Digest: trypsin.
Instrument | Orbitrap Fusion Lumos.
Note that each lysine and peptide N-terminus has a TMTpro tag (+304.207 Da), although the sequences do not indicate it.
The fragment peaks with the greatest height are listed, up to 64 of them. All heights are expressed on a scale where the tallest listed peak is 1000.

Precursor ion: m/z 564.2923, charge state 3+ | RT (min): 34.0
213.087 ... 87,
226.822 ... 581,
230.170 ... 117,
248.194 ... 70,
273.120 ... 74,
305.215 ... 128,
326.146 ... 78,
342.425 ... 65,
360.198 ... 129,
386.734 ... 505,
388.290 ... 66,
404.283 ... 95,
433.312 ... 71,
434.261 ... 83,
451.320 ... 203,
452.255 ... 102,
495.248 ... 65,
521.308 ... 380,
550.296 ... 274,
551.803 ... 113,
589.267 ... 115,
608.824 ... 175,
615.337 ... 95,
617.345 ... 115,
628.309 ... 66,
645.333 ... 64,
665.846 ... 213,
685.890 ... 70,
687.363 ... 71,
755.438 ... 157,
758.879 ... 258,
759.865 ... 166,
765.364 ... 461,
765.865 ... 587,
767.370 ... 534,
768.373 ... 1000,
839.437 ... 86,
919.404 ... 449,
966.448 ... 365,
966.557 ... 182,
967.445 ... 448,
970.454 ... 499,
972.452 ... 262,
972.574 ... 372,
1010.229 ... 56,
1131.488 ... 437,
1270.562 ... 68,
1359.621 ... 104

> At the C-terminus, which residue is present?
Arginine, R.

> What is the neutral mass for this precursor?
1689.855 Da. Working: subtract the proton mass 1.00728 from the m/z, then multiply by 3.

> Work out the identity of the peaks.
273.120	y2-17
305.215	tag ion
386.734	b4^2+
404.283	b1
452.255	b5^2+
551.803	b7^2+
589.267	y5
608.824	b8^2+
665.846	b9^2+
755.438	b4-17
758.879	b11^2+
919.404	y8
1131.488	y10
1270.562	y11-17

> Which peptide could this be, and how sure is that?
VRPDMAQNNADR, 0.99

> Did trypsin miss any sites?
No missed cleavages.

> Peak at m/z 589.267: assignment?
m/z: 589.267 | Ion: y5 | Description: the last 5 residues (NNADR), charge 1+

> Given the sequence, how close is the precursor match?
The m/z calculates to 564.2920, so the error is +0.5 ppm.